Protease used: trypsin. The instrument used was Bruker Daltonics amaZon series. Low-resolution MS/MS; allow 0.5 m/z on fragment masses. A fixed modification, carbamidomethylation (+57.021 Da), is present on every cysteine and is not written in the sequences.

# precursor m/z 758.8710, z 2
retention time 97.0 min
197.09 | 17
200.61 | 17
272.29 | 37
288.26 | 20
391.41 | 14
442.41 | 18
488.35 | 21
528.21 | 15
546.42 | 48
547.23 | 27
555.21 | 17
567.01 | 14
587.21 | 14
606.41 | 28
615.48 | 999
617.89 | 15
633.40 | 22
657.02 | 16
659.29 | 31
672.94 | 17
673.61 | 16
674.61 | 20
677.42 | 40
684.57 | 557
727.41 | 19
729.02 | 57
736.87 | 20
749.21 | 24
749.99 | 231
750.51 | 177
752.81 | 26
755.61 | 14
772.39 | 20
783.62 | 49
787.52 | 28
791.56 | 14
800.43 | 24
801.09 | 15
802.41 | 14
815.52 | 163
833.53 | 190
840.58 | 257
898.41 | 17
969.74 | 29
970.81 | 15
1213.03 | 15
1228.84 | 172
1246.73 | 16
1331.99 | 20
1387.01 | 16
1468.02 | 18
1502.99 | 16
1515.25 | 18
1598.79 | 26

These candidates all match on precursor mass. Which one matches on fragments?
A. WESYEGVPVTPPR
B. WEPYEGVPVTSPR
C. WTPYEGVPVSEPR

Answer: C
b and y ions matched to peaks: 1 for A, 2 for B and 12 for C.

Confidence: near certain, 99%
Peak annotations: 272.29 (y2); 488.35 (y4); 684.57 (y6); 783.62 (y7); 840.58 (y8); 969.74 (y9); 615.48 (y11++); 288.26 (b2); 677.42 (b5); 833.53 (b7); 606.41 (y11-H2O++); 659.29 (b5-H2O); 815.52 (b7-H2O); 749.99 (precursor-H2O++); 970.81 (y9 13C)